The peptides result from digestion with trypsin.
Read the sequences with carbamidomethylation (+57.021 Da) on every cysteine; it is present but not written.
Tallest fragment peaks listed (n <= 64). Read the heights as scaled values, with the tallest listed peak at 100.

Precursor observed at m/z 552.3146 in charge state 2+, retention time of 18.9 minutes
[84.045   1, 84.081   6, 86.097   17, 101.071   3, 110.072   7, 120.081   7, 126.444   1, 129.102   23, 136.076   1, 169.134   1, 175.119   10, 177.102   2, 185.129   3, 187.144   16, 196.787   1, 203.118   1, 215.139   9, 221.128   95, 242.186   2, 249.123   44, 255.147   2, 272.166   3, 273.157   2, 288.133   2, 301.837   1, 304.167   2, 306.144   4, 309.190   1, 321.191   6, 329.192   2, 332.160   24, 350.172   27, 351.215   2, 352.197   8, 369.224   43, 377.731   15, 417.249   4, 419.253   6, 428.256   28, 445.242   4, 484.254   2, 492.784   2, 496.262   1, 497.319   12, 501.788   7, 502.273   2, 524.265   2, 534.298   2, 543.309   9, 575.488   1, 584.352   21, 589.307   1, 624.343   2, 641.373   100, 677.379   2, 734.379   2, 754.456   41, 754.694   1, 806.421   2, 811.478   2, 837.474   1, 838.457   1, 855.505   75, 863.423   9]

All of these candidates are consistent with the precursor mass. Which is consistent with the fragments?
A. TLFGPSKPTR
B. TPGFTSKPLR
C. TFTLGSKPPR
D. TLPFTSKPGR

Answer: C
Looking at matched b and y ions, we get 4 for A, 3 for B, 13 for C and 5 for D.

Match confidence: 99%
Fragment matches: 175.119: y1; 369.224: y3; 497.319: y4; 584.352: y5; 641.373: y6; 321.191: y6 2+; 754.456: y7; 377.731: y7 2+; 855.505: y8; 428.256: y8 2+; 501.788: y9 2+; 249.123: b2; 350.172: b3; 255.147: y2-NH3; 351.215: y3-H2O; 352.197: y3-NH3; 624.343: y6-NH3; 419.253: y8-H2O 2+; 492.784: y9-H2O 2+; 332.160: b3-H2O; 445.242: b4-H2O; 221.128: a2; 543.309: p-H2O 2+; 187.144: int. TL-CO; 215.139: int. TL; 273.157: int. GSK; 84.081: immonium K-NH3; 86.097: immonium L/I; 120.081: immonium F